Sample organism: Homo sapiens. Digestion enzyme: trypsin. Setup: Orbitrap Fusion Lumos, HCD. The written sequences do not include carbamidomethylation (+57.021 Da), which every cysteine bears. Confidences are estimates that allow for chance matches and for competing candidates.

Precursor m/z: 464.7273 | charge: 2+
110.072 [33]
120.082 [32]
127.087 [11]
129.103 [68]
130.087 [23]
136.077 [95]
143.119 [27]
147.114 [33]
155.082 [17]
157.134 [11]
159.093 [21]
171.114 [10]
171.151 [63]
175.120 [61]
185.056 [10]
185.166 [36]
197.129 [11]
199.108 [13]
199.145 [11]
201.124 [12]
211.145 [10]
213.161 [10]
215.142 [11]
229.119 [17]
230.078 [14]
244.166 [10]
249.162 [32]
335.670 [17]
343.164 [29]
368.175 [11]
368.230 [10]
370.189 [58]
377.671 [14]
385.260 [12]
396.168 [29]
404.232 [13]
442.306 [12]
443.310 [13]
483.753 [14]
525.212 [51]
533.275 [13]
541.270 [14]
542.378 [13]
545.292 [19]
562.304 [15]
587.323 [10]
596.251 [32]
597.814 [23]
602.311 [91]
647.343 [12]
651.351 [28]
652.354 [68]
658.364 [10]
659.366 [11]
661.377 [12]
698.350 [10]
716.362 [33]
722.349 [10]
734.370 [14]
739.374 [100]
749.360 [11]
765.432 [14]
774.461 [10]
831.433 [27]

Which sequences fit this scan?
[-17.0265]-QFHEAWK [0.90]

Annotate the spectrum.
* 110.072 = Imm-H
* 120.082 = Imm-F
* 129.103 = y1-H2O
* 130.087 = y1-NH3
* 147.114 = y1
* 159.093 = Imm-W
* 335.670 = y5 2+
* 368.175 = a3
* 396.168 = b3
* 404.232 = y3
* 525.212 = b4
* 533.275 = y4
* 596.251 = b5
Another precursor seems to contribute: VVLDNIHGCPLR, 3+, precursor 464.92. Ions: y1 175.120, b2 199.145, y3 385.260, y4 545.292, y5 602.311, y6 739.374